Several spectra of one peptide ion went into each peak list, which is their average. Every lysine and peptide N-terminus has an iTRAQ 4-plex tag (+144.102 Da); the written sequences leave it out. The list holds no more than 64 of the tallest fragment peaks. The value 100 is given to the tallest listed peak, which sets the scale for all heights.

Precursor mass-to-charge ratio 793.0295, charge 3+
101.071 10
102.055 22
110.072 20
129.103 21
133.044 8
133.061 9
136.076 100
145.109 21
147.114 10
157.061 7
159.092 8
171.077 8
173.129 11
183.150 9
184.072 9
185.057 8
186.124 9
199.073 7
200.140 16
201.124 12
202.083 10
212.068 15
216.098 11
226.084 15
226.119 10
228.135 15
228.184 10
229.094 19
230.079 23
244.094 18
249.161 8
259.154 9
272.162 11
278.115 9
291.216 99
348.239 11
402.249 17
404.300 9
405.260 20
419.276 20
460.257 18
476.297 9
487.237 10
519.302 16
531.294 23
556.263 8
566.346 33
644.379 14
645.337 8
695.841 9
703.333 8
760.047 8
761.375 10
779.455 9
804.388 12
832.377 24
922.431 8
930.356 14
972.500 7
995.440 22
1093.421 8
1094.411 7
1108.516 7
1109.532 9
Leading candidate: NNNS(+79.97)FEYLYNDNVFQK
Probability: 0.99
Elemental formula: C98[13C]6H150N25[15N]2O35P
Explained intensity: 46%
Ion assignments: immonium Q = 101.071 | immonium E = 102.055 | immonium Y = 136.076 | intact tag = 145.109 | b1 = 259.154 | y1 = 291.216 | y2-NH3 = 402.249 | y2 = 419.276 | b3 = 487.237 | b4-H3PO4 = 556.263 | y3 = 566.346 | b5-H3PO4 = 703.333 | y5 = 779.455 | b6-H3PO4 = 832.377 | b6 = 930.356 | b7-H3PO4 = 995.440 | b7 = 1093.421 | b7 13C = 1094.411 | b8-H3PO4 = 1108.516 | b8-H3PO4 13C = 1109.532

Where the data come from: In terms of species, the sample is from Plasmodium falciparum. Fragmentation type: HCD.